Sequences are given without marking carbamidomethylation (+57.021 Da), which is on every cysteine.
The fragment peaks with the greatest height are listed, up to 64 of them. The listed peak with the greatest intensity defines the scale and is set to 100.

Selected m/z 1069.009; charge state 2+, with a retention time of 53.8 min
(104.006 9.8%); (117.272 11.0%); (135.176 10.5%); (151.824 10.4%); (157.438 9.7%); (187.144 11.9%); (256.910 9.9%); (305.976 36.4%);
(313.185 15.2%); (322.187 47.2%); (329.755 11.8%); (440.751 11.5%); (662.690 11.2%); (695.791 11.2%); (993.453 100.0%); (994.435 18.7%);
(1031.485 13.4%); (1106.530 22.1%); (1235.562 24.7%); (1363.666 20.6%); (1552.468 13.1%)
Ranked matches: {"TLSEDDLKEIPAEQMDFR": "90%"}
Matched intensity: 56% | Source protein: Myosin light chain kinase, smooth muscle (MYLK, Q15746) | Position in protein: 909-926 | Neutral mass: 2136.003 Da
Marked peaks:
* 322.187 = y2
* 993.453 = y8
* 1106.530 = y9
* 1235.562 = y10
* 1363.666 = y11
* 1031.485 = b9
* 187.144 = a2

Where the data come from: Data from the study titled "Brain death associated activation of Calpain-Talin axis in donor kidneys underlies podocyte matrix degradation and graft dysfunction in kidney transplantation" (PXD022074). Source organism: Homo sapiens. Sample details: run type: fraction series; material: kidney cortex biopsy, pooled; fraction: gel slice 05. The protease here was trypsin. The measurements were made on Q Exactive HF.